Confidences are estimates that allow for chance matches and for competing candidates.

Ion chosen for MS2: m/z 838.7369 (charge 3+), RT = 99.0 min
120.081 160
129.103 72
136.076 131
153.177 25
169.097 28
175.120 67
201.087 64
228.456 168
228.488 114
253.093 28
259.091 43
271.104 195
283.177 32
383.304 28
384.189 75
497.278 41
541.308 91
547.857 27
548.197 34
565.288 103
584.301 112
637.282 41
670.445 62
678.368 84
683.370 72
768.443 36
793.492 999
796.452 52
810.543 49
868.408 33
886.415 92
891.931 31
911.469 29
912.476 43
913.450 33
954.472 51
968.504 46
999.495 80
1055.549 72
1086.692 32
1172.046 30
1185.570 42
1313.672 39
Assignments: {"271.104": "y2+", "384.189": "y3+", "497.278": "y4+", "584.301": "y5+", "683.370": "y6+", "796.452": "y7+", "911.469": "y8+", "968.504": "y9+", "1055.549": "y10+", "886.415": "b8+", "999.495": "b9+", "253.093": "y2-H2O+", "868.408": "b8-H2O+"}
Candidate: LSQELDEAIMAEESGDIVSLIHD 99%
Modifications: none
Chemical formula: C106H172N26O42S
Calculated monoisotopic mass: 2513.1843 Da
Error: +1.8 ppm
Matched intensity: 25%
From protein: Isoform 2 of Protein PIMREG (PIMREG, Q9BSJ6-2)
Position in protein: 216-238
Organism: Homo sapiens
Neutral mass: 2513.189 Da

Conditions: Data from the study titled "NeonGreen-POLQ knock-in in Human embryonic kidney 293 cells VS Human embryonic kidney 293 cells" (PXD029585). Sample from Homo sapiens. Sample details: strain: HEK-293T; material: nuclear extract; extract: mNeonGreen-Trap immunoprecipitation. Proteolysis: trypsin. Acquired on Orbitrap Exploris 480 with HCD.